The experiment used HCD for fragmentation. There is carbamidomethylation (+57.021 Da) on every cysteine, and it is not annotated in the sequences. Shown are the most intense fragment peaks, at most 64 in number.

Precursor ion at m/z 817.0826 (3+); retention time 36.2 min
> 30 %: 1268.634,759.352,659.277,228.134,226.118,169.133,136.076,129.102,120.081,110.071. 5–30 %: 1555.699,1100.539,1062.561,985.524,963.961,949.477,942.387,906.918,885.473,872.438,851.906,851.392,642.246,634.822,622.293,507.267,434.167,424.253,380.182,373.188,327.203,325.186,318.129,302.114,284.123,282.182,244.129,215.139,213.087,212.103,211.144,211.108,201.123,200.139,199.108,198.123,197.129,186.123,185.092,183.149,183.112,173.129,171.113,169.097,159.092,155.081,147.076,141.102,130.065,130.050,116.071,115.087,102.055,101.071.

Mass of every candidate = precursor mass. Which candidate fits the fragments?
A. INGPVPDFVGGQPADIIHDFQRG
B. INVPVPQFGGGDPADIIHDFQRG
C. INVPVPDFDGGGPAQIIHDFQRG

B fits best.

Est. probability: 0.99
Labelled peaks: {"228.134": "b2", "226.118": "int. PQ", "120.081": "Imm-F", "759.352": "y6", "1268.634": "y11", "110.071": "Imm-H", "169.133": "int. VP-28", "507.267": "y4", "197.129": "int. VP", "872.438": "y7", "622.293": "y5", "634.822": "y11(2+)", "198.123": "int. PQ-28", "101.071": "Imm-Q", "985.524": "y8", "327.203": "b3", "211.108": "b2-17", "284.123": "int. DPA", "963.961": "y18(2+)", "373.188": "int. PQF", "851.392": "y16(2+)", "200.139": "a2", "380.182": "y6(2+)", "141.102": "int. PA-28", "1100.539": "y9", "185.092": "int. DP-28", "169.097": "int. PA", "213.087": "int. DP", "424.253": "b4", "325.186": "int. VPQ", "906.918": "y17-17(2+)"}